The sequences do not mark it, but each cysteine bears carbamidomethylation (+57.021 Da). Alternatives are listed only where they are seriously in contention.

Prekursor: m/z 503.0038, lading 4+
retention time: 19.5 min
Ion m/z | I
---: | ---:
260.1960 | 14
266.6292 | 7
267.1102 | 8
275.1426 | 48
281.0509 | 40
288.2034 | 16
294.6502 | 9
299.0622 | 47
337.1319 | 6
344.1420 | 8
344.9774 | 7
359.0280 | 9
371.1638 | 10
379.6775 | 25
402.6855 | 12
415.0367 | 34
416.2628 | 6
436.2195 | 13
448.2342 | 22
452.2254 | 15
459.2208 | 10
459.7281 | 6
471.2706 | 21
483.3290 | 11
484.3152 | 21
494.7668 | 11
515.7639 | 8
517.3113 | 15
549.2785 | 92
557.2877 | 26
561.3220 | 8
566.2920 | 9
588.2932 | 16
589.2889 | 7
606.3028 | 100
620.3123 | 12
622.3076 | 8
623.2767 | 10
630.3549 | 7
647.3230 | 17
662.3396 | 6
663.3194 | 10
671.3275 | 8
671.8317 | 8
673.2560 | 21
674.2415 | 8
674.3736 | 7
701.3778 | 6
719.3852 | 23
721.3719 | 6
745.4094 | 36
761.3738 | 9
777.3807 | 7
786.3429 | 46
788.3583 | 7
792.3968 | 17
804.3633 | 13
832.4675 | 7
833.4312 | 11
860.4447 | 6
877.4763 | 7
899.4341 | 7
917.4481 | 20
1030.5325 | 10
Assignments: y3 +NYR (452.23) | y4 +P (549.28) | y4++ (275.14) | y5 +A (620.31) | b7 (804.36) | b7++ (402.69) | b8 +I (917.45) | b9 +I (1030.53) | b9++ (515.76) | b10++ +T (566.29) | y4-NH3++ (266.63) | b6-H2O++ (344.14) | b8-H2O (899.43) | b10-H2O++ (557.29)
What it could be:
* ESHVHDVIITEEAPNYR (85%)
* other (15%)
Elemental formula: C87H133N25O30 | Theoretical neutral mass: 2007.9650 Da | Precursor mass error: +10.5 ppm | Backbone bonds with an ion: 7 of 16 | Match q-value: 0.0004 | Precursor neutral mass: 2007.986 Da | Order taken from the database: E1-V7, N15-R17

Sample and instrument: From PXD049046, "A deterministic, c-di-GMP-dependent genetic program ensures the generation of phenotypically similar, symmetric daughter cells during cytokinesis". Biological source: Myxococcus xanthus. Recorded for this sample: material: cells; treatment: biotin 100 µM and cephalexin 35 µg/ml; time: 4 h; medium: 1% CTT liquid medium; extract: streptavidin enrichment of biotinylated proteins, on-bead tryptic digest. Digestion was done with trypsin. Instrument: Orbitrap Exploris 480; fragmentation: HCD.